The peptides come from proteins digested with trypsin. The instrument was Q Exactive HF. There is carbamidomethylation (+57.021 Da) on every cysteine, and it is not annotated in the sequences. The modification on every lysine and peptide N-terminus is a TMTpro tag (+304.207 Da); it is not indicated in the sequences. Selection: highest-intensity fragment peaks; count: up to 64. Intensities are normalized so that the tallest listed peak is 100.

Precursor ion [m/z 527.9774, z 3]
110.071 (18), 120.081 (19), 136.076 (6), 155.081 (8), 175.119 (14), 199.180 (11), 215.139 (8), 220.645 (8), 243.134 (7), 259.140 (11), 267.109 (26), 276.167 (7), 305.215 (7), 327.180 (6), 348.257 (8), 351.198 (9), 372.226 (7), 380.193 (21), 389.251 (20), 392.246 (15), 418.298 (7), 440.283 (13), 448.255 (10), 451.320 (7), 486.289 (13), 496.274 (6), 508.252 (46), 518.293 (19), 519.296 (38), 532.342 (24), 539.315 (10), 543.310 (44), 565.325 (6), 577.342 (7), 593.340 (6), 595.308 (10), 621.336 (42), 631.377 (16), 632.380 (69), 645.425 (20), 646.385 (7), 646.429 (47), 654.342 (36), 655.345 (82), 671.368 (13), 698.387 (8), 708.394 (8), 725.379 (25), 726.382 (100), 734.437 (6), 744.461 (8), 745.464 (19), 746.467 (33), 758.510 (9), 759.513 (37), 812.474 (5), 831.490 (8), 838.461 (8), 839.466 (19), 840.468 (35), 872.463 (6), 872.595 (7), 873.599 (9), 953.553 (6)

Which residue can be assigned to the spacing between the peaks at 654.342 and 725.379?
Delta = 71.037; match: alanine (A) (residue mass 71.037).

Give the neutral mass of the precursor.
It comes to 1580.910 Da, via (m/z − 1.00728) × 3.

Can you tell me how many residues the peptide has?
Its length is 11 residues.

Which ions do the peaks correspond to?
immonium F = 120.081, y1 = 175.119, y2-NH3 = 259.140, y2 = 276.167, intact tag = 305.215, y3-NH3 = 372.226, y3 = 389.251, b1 = 392.246, y4 = 518.293, b2 = 539.315, y5 = 631.377, b3 = 654.342, b4 = 725.379, y6 = 744.461, b5 = 838.461

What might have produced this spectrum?
SFDALLIELTR [secure]

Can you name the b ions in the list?
b1, b2, b3, b4 and b5.

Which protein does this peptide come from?
Serine/threonine-protein kinase DCLK2 (Dclk2, Q5MPA9), residues 98 to 108.

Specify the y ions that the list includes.
y1, y2, y3, y4, y5 and y6.